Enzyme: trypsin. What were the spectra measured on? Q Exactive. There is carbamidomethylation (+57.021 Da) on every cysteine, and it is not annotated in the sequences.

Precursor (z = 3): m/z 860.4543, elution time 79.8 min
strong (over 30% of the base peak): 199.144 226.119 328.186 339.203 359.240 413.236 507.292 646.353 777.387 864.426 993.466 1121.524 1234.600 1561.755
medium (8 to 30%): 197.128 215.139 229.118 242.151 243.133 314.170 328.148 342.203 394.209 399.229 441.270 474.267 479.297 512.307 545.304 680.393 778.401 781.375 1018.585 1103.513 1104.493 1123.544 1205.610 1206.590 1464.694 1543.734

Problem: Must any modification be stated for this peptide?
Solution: Modifications to report: none.

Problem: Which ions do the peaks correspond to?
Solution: 359.24: y3 +AIR, 474.27: y4 +D, 545.30: y5 +A, 646.35: y6 +T, 777.39: y7 +M, 864.43: y8 +S, 993.47: y9 +E, 1121.52: y10 +Q, 1234.60: y11 +I, 1464.69: y13 +TE, 1561.76: y14 +P, 781.38: y14 2+, 199.14: b2 +VV, 328.19: b3 +E, 441.27: b4 +I, 512.31: b5 +A, 680.39: b7 +PA, 1018.59: b10 +PQL, 1103.51: y10-H2O, 1104.49: y10-NH3, 1543.73: y14-H2O, 215.14: int EI-CO, 226.12: int PQ, 229.12: int VE, 242.15: int QL, 243.13: int EI, 314.17: int EIA, 328.15: int PTE, 339.20: int PQL, 342.20: int VEI, 394.21: int PAPQ, 413.24: int VEIA, 507.29: int PAPQL

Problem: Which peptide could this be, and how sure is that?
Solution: VVEIAPAPQLPTEIQESMTADAIR
Confidence: 99%
Alternative assignments: none

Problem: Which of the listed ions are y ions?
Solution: y3, y4, y5, y6, y7, y8, y9, y10, y11, y13 and y14.

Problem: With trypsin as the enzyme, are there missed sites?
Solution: The peptide contains none.

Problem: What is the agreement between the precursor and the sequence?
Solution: The error is +3.8 ppm relative to the theoretical m/z of 860.4510.

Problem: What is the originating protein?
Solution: Pyruvate carboxylase (DPMN_097245, A0A9D4LCL5), residues 293 to 316.